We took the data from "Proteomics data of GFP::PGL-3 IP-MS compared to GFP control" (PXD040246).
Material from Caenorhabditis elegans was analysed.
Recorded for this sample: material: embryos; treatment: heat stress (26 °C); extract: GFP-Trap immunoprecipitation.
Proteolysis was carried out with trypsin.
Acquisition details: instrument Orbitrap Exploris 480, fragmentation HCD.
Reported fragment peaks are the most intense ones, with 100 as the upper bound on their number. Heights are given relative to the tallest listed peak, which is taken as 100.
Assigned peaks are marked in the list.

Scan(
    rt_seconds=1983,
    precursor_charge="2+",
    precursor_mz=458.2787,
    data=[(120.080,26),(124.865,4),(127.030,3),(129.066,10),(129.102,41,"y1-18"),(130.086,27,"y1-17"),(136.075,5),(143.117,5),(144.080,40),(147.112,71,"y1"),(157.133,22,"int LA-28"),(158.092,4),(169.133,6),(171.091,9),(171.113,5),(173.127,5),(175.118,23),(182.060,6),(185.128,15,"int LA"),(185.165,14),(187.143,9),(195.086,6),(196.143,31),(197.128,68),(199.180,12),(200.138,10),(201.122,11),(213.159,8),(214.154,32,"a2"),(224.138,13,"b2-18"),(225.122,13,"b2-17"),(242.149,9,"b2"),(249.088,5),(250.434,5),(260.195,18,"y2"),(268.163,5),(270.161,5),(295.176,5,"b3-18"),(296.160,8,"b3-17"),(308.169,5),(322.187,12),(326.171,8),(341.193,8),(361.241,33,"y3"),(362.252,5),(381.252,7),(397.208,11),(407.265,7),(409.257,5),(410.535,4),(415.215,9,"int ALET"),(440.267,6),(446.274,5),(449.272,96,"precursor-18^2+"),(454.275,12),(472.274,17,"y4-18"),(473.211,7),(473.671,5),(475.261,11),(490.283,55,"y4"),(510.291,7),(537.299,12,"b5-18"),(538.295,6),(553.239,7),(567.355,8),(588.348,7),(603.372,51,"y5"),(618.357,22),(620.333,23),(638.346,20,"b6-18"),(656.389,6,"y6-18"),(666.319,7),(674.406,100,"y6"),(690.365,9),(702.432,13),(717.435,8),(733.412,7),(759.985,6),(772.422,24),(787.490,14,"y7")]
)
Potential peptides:
  QLALETIK, high, 99%
Modifications: none; Molecular formula: C41H74N10O13; Mass error: -0.9 ppm; Explained intensity: 53%; Cleavages seen: 7 of 7; Organism: Caenorhabditis elegans